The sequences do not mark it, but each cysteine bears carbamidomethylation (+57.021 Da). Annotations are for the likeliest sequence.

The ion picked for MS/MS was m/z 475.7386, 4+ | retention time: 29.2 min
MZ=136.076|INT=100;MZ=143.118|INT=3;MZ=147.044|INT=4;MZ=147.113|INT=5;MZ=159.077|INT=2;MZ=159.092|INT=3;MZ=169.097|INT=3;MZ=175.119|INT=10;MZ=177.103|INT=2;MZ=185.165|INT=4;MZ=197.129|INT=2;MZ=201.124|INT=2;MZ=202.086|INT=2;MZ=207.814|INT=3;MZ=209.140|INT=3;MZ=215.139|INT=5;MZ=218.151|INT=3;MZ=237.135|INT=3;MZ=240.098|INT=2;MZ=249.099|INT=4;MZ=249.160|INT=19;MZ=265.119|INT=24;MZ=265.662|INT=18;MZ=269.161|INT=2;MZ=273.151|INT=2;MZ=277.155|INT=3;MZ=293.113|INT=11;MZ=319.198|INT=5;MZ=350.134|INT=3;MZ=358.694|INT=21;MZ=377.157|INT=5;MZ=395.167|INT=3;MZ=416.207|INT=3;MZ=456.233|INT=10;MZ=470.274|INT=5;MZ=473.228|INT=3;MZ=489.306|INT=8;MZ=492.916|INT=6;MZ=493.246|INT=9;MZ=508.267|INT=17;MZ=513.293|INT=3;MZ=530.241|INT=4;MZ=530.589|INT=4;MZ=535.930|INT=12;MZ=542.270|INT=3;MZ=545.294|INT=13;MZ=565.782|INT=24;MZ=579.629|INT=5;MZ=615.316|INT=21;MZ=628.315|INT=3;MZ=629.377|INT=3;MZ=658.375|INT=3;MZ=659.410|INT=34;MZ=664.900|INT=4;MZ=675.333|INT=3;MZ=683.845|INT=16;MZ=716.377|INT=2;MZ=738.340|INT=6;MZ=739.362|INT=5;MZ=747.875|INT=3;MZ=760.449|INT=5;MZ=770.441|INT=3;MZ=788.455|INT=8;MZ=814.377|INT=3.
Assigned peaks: y1 +R 175.12, y4^2 +AQR 265.66, y6 +AD 716.38, y6^2 358.69, y7^2 +D 416.21, y9^2 +AL 508.27, y10^2 +D 565.78, y11^2 +V 615.32, y12^2 +H 683.85, y12^3 456.23, y13^2 +Q 747.88, y15^3 +LE 579.63, b2 +YL 277.16, y4-NH3 513.29, y5-NH3 628.32, y7-NH3 814.38, y12-NH3^2 675.33, y13-NH3^2 739.36, a2 249.16, internal-HV-CO 209.14, internal-HV 237.14, internal-EQH-H2O 377.16, internal-EQH 395.17, immonium Y 136.08
Proposed sequence: YLEQHVDALDADAQRR
Match confidence: 99%
Not ruled out: none close
Chemical formula: C80H126N26O28; Cleavages seen: 11 of 15; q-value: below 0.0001; Protein: Histidine--tRNA ligase (hisS, A0AAW3MQ16); Order not fixed by the main ion series: A8-L9, A11-D12, A13-R15

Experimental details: Source organism: Burkholderia sp. H5.7(2011). Sample details: strain: SRS-46; genome: SAMN08567954; material: cells; treatment: untreated (no uranium); dose: 0 µM uranium; time: 1 day; medium: 4 M medium with 0.04% yeast extract. The proteins had been digested by trypsin. These spectra were measured on Q Exactive.